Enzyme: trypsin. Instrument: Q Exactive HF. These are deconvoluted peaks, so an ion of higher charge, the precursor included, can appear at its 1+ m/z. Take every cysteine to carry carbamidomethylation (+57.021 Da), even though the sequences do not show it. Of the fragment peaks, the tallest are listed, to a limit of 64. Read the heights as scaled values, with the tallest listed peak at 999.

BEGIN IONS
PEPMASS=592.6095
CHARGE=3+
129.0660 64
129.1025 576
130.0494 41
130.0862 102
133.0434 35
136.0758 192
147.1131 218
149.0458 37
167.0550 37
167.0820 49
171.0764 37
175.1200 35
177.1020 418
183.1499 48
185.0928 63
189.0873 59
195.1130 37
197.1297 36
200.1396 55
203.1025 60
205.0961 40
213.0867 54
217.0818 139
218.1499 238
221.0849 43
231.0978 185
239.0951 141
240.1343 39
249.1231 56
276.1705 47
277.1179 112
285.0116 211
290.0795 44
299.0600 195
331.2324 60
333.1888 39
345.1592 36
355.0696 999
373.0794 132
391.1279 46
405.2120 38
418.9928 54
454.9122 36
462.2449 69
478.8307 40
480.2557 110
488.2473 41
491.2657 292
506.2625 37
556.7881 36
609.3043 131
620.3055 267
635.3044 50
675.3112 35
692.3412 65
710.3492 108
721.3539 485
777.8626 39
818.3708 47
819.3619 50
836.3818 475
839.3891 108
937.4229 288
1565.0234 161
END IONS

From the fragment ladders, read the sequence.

Precursor m/z 592.6095 at 3+ works out to 1774.807 Da neutral mass.

Series: y; read from: C-terminus; start: water plus a proton (19.018):
y1 147.1131: +128.0953 = K
y2 218.1499: +71.0368 = A
y3 331.2324: +113.0825 = L/I
y4 491.2657: +160.0333 = C(+57.02)
y5 620.3055: +129.0398 = E
y6 721.3539: +101.0484 = T
y7 836.3818: +115.0279 = D
y8 937.4229: +101.0411 = T
The gap from the last y ion to the whole peptide (MH+) is 838.39, which corresponds to residues left unassigned

b ladder (N-terminus first), start = proton (1.007):
b2 205.0961: +204.0888 = a gap (could be F + G, in either order)
b3 333.1888: +128.0927 = K
b4 480.2557: +147.0669 = F
b5 609.3043: +129.0486 = E
b6 710.3492: +101.0449 = T
b7 839.3891: +129.0399 = E

Reading, N- to C-terminus: [gap 204.0888]KFETETDTECLAK (unresolved stretches are given as masses). I and L are not distinguished.

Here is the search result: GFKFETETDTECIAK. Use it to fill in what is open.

GF accounts for the 204.0888 gap (calc. 204.090).
The whole peptide comes to 1774.808 Da, against 1774.807 measured.

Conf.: confident, 99%
Fragment matches:
147.1131	y1
218.1499	y2
331.2324	y3
491.2657	y4
620.3055	y5
721.3539	y6
836.3818	y7
937.4229	y8
205.0961	b2
333.1888	b3
480.2557	b4
609.3043	b5
710.3492	b6
839.3891	b7
129.1025	y1-H2O
130.0862	y1-NH3
200.1396	y2-H2O
818.3708	y7-H2O
819.3619	y7-NH3
777.8626	y13-NH3 2+
462.2449	b4-H2O
692.3412	b6-H2O
177.1020	a2
189.0873	int. TD-CO
203.1025	int. ET-CO
213.0867	int. ET-H2O
217.0818	int. TD
231.0978	int. ET
249.1231	int. FE-CO
276.1705	int. FK
277.1179	int. FE
290.0795	int. EC
345.1592	int. CIA
391.1279	int. TEC
405.2120	int. KFE
506.2625	int. KFET
133.0434	immonium C(cam)